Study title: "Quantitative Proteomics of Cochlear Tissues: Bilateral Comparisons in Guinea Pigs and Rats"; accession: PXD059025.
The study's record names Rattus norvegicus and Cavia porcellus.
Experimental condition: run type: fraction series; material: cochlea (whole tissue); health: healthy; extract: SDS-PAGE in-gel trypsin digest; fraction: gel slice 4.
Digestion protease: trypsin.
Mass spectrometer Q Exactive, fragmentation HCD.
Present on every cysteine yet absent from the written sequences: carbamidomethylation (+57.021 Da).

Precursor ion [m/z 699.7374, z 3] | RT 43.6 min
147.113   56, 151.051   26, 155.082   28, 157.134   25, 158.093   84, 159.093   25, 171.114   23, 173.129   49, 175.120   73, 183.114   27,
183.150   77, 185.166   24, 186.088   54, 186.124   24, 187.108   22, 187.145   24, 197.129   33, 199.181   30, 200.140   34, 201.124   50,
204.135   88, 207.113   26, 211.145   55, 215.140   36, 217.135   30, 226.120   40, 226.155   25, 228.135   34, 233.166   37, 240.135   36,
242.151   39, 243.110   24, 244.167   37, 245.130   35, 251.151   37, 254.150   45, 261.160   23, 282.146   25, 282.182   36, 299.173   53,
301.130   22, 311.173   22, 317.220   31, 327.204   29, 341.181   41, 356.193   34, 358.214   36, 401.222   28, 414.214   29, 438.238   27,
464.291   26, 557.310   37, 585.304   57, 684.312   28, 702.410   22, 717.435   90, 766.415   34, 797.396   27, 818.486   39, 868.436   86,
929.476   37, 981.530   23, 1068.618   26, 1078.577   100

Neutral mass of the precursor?
2096.190 Da, found by subtracting 1.00728 from the m/z and multiplying the difference by 3.

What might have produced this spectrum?
NALQNIVLYHLTPGVFIGK [confident]

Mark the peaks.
{"147.113": "y(1)", "204.135": "y(2)", "317.220": "y(3)", "464.291": "y(4)", "282.182": "y(5)^2", "717.435": "y(7)", "818.486": "y(8)", "1068.618": "y(10)", "186.088": "b(2)", "299.173": "b(3)", "186.124": "y(2)-H2O", "187.108": "y(2)-NH3", "282.146": "b(3)-NH3", "158.093": "a(2)", "254.150": "internal PGV", "327.204": "internal NIV", "356.193": "internal LQN", "401.222": "internal PGVF", "414.214": "internal LYH"}

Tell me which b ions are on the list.
b2 and b3.

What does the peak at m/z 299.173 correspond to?
The signal at m/z 299.173 corresponds to b(3), namely the first 3 residues (NAL), charge 1+.

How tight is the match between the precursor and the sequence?
The calculated value is m/z 699.7334, and the resulting error is +5.8 ppm.

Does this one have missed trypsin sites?
Zero missed sites.